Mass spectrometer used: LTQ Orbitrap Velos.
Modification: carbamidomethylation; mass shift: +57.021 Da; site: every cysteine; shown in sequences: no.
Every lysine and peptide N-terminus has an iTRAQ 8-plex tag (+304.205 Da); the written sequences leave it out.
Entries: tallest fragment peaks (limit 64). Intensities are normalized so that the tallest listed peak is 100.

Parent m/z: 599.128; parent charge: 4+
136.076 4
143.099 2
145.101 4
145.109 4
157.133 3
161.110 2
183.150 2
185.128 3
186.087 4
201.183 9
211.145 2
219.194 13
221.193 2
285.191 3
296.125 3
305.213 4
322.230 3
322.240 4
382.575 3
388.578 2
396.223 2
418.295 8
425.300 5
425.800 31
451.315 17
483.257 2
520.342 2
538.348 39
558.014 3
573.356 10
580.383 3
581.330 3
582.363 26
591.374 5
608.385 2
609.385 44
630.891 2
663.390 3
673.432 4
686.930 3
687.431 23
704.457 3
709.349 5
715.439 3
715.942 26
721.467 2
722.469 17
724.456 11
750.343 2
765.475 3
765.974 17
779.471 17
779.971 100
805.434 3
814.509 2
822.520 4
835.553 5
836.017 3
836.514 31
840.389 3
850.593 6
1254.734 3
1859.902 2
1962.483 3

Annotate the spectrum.
b9^2+ 779.97 | y3 609.39 | y2 538.35 | b10^2+ 836.51 | b2^2+ 425.80 | b8^2+ 715.94 | b5^2+ 582.36 | b7^2+ 687.43 | y1 451.32 | y4 722.47 | b5-H2O^2+ 573.36 | b1 418.30 | b2 850.59 | y5 835.55 | y3-H2O 591.37 | int. GQ 186.09 | tag ion 305.21 | y4-H2O 704.46 | int. LA 185.13 | int. LA-CO 157.13 | int. PL 211.15 | y2-H2O 520.34 | int. PLGQ 396.22 | int. PL-CO 183.15 | b6^2+ 630.89

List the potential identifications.
IKPESPLGQLLASK (confidence 0.99)

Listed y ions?
y1, y2, y3, y4 and y5.